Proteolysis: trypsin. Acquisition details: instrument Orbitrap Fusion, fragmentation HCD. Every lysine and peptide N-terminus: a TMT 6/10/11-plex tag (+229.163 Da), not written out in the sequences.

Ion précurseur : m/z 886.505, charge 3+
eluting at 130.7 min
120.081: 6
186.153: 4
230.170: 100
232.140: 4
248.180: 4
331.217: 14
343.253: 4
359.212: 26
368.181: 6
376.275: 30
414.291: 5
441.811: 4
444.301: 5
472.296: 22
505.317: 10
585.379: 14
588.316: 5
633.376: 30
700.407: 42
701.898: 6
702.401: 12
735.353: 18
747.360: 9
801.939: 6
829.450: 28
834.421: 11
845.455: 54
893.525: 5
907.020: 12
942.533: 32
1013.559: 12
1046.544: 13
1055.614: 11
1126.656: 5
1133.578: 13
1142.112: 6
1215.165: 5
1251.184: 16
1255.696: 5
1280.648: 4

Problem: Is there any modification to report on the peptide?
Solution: Negative.

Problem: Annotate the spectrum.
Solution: y1 +K (376.275); y2 +E (505.317); y3 +Q (633.376); y5 +PD (845.455); y8++ +AEK (701.898); y10++ +AE (801.939); b1 +E (359.212); b2 +L (472.296); b3 +L (585.379); b4 +D (700.407); b5 +E (829.450); b6 +L (942.533); b7 +I (1055.614); b8 +A (1126.656); b9 +E (1255.696); b12++ +AEK (907.020); a1 (331.217); a2 (444.301); cleaved tag (230.170)

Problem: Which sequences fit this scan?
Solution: ELLDELIAEAEKPDQEK (90%)